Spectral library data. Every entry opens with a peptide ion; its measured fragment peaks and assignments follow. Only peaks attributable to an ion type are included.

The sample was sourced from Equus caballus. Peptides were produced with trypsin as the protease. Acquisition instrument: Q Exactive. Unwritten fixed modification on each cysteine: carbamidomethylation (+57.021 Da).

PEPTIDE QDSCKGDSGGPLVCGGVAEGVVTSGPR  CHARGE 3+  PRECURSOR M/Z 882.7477
133.043 134 imm(C(cam))
155.082 66 GP internal
175.119 97 y1
183.149 169 PL-28 internal
211.144 101 PL internal
212.103 48 GGP internal
214.118 46 GGV internal
218.060 149 CG internal
226.082 54 b2-18
227.067 52 b2-17
244.093 103 b2
255.145 63 y2-17
260.107 57 VC internal
268.165 60 GPL internal
272.172 216 y2
275.081 442 CGG internal
285.156 30 GGVA internal
312.166 69 y3-17
313.114 54 b3-18
329.195 95 y3
331.124 54 b3
346.154 203 CKG internal
374.151 119 VCGG internal
416.225 126 y4
473.145 58 b4-18
517.274 239 y5
601.760 53 b12^2+
616.342 349 y6
715.410 115 y7
772.431 782 y8
774.272 80 b7-17
791.299 51 b7
901.474 528 y9
972.512 999 y10
974.363 66 b10-18
975.351 142 b10-17
992.375 181 b10
1071.577 145 y11
1089.430 48 b11
1128.600 210 y12
1185.488 72 b12-17
1185.622 519 y13
1202.507 68 b12
1284.552 73 b13-17
1301.575 87 b13
1328.626 53 y14-17
1345.654 648 y14
1444.728 122 y15
Probability: 0.99

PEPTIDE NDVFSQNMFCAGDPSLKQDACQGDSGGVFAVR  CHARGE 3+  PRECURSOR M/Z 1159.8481
133.043 50 imm(C(cam))
167.082 61 PS-18 internal
175.119 367 y1
185.092 70 PS internal
198.088 25 SQ-18 internal
202.082 204 a2
212.067 58 b2-18
213.051 46 b2-17
216.098 153 SQ internal
230.077 929 b2
235.108 64 FS internal
242.186 61 LK internal
243.108 76 QN internal
246.091 51 NM internal
270.108 83 GDP internal
274.188 101 y2
280.166 99 PSL-18 internal
298.176 83 PSL internal
301.151 120 a3
308.107 69 FC internal
311.134 122 b3-18
312.118 108 b3-17
329.145 999 b3
345.224 134 y3
363.166 62 FSQ internal
393.160 62 NMF internal
404.123 128 CAGD internal
426.270 92 PSLK internal
461.181 47 SQNM internal
476.215 76 b4
477.210 68 FSQN internal
492.293 181 y4
554.329 52 PSLKQ internal
648.381 49 y6
669.355 92 PSLKQD internal
705.403 81 y7
792.436 485 y8
907.463 57 y9
936.392 39 b8
964.484 259 y10
1092.543 123 y11
1252.570 139 y12
1323.609 208 y13
1438.641 154 y14
1549.668 95 y15-17
1566.699 198 y15
1694.787 92 y16
1991.963 177 y19
Probability: 0.99

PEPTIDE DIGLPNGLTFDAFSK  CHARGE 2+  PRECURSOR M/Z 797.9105
130.087 27 y1-17
147.113 63 y1
201.124 890 a2
212.103 112 PN internal
229.119 762 b2
234.145 104 y2
269.125 165 PNG internal
286.140 999 b3
381.213 61 y3
382.210 75 GLPN internal
452.250 88 y4
567.279 89 y5
714.347 92 y6
815.397 128 y7
985.504 88 y9
1099.536 47 y10
1196.598 221 y11
Probability: 0.99